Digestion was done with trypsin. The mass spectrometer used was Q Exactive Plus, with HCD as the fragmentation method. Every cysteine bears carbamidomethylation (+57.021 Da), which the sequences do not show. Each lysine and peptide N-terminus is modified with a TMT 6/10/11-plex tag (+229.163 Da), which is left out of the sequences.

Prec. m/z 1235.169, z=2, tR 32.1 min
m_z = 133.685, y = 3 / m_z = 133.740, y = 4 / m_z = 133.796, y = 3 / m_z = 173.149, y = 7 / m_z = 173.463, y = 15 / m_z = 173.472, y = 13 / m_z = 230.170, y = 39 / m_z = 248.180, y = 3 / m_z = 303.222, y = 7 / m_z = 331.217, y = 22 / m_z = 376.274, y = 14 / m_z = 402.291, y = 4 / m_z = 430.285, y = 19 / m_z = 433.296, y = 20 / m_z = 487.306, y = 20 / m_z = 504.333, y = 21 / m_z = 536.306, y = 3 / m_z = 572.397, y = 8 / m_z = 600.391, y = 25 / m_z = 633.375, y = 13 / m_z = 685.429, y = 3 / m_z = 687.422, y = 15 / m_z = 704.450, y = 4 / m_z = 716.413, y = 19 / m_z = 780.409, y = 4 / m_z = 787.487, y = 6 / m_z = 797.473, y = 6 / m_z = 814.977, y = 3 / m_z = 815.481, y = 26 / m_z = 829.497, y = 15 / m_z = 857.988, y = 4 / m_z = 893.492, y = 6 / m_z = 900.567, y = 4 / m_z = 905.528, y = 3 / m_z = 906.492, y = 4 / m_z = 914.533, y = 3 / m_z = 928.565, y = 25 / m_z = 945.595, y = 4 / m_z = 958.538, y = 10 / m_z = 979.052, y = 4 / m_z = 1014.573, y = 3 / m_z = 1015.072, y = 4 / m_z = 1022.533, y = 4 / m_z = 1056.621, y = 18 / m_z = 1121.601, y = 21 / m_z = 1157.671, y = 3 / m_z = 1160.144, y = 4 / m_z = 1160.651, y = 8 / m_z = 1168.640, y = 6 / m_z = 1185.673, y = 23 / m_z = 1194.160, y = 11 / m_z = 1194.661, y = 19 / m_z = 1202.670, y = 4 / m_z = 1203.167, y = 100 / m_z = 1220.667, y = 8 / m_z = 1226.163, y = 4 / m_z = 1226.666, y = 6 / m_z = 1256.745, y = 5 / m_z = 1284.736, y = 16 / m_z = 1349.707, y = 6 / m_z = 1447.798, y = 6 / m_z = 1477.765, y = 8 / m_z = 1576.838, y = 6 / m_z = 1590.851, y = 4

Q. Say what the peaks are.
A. 376.274 y1; 433.296 y2; 504.333 y3; 633.375 y4; 780.409 y5; 893.492 y6; 1022.533 y7; 331.217 b1; 430.285 b2; 487.306 b3; 600.391 b4; 687.422 b5; 815.481 b6; 928.565 b7; 1056.621 b8; 1185.673 b9; 1284.736 b10; 1447.798 b11; 1576.838 b12; 716.413 y5-CH4SO; 829.497 y6-CH4SO; 958.538 y7-CH4SO; 1121.601 y8-CH4SO; 1220.667 y9-CH4SO; 1349.707 y10-CH4SO; 1477.765 y11-CH4SO; 1590.851 y12-CH4SO; 797.473 b6-H2O; 1168.640 b9-NH3; 303.222 a1; 402.291 a2; 572.397 a4; 787.487 a6; 900.567 a7; 1157.671 a9; 1256.745 a10; 1203.167 parent-CH4SO(2+); 1226.163 parent-H2O(2+); 230.170 tag ion; 1226.666 parent-H2O(2+) M+1

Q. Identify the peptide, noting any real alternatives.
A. TVGLSQLQEVYELM[+15.9949]EAGK
P(correct): 0.99
Not ruled out: nothing close

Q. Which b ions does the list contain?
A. b1, b2, b3, b4, b5, b6, b7, b8, b9, b10, b11 and b12.

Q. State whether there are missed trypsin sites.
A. No.

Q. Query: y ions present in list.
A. y1, y2, y3, y4, y5, y6 and y7.